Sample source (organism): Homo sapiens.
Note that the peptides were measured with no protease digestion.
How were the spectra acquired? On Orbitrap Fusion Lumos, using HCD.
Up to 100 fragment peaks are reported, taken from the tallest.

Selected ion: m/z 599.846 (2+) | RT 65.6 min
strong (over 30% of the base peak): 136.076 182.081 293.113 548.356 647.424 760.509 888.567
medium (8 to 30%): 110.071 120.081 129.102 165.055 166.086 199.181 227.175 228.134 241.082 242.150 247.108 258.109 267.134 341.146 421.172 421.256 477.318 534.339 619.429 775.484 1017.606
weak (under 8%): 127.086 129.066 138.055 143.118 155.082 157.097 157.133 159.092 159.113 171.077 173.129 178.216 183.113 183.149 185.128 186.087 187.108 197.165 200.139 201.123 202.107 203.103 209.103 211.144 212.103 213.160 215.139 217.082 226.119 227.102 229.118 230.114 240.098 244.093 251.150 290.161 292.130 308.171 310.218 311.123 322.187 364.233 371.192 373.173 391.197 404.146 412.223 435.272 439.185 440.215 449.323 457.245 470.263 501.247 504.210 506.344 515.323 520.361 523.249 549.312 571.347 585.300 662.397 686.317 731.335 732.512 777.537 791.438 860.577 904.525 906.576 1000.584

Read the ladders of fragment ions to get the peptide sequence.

The precursor ion (m/z 599.846, charge 2+) has a neutral mass of 1197.677 Da.

y series (read from the C-terminus; start 19.018, water plus a proton):
y1 182.081: +163.063 = Y
y2 311.123: +129.042 = E
y3 439.185: +128.062 = Q
From the final y ion to the full peptide (MH+): 759.50 = a gap, left open

b series (read from the N-terminus; start 1.007, a proton):
b2 227.175: +226.168 = a mass that would fit L/I + L/I
b4 477.318: +250.143 = a gap consistent with H + L/I
b5 548.356: +71.038 = A
b6 647.424: +99.068 = V
b7 760.509: +113.085 = L/I
b8 888.567: +128.058 = Q
b9 1017.606: +129.039 = E
Last b ion to whole peptide (MH+, less water): 163.07 = Y

So far the sequence reads <226.168><250.143>AVLQEY, with masses in place of the unread parts. Read L as L or I.

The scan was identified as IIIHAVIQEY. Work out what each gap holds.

226.168 = II (calculated 226.168)
250.143 = IH (calculated 250.143)
Whole peptide: calculated 1197.676 Da, measured 1197.677.

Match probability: 99%
Peak labels: 110.071 is H immonium | 136.076 is Y immonium | 182.081 is y1 | 199.181 is a2 | 209.103 is internal HA | 213.160 is internal VI | 227.175 is b2 | 230.114 is internal QE-28 | 240.098 is internal QE-18 | 242.150 is internal IQ | 251.150 is internal IH | 258.109 is internal QE | 293.113 is y2-18 | 308.171 is internal HAV | 311.123 is y2 | 322.187 is internal IHA | 364.233 is internal IIH | 371.192 is internal IQE | 421.172 is y3-18 | 421.256 is internal IHAV | 435.272 is internal IIHA | 439.185 is y3 | 449.323 is a4 | 470.263 is internal VIQE | 477.318 is b4 | 520.361 is a5 | 548.356 is b5 | 619.429 is a6 | 647.424 is b6 | 732.512 is a7 | 760.509 is b7 | 860.577 is a8 | 888.567 is b8 | 1000.584 is b9-17 | 1017.606 is b9